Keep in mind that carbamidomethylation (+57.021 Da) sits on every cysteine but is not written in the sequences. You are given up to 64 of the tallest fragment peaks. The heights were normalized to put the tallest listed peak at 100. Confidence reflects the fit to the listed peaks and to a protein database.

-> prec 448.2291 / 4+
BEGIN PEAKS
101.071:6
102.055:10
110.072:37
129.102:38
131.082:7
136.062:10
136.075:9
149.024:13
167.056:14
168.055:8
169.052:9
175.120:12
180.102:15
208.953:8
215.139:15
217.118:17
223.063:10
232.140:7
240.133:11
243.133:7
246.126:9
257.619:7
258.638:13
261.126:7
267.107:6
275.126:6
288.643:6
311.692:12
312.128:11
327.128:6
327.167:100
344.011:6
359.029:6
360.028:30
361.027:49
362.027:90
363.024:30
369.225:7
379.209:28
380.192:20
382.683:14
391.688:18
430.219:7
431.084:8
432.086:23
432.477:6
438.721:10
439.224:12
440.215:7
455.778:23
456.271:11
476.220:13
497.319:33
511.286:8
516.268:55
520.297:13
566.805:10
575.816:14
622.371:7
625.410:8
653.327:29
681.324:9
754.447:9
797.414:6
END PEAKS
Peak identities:
ion	m/z
y4	497.32
y5 +K	625.41
y6 +E	754.45
y8++ +GV	455.78
y9++ +E	520.30
b2 +IM[Oxidation]	261.13
b4 +SQ	476.22
y1-H2O	129.10
y6-NH3++	369.23
y9-H2O++	511.29
y10-NH3++	575.82
imm Q	101.07
imm E	102.06
First choice: IM[Oxidation]SQM[Oxidation]QEGVEKPRPK, 90%
Modifications: oxidation on M2 and oxidation on M5 | Backbone bonds with an ion: 7 of 14 | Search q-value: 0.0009 | Organism: Burkholderia thailandensis | Precursor neutral mass: 1788.887 Da

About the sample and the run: The study covers Homo sapiens and Burkholderia thailandensis. Recorded for this sample: extract: total lysate (input); fraction: gel band 9. Peptides were produced with trypsin as the protease. Acquired on Q Exactive.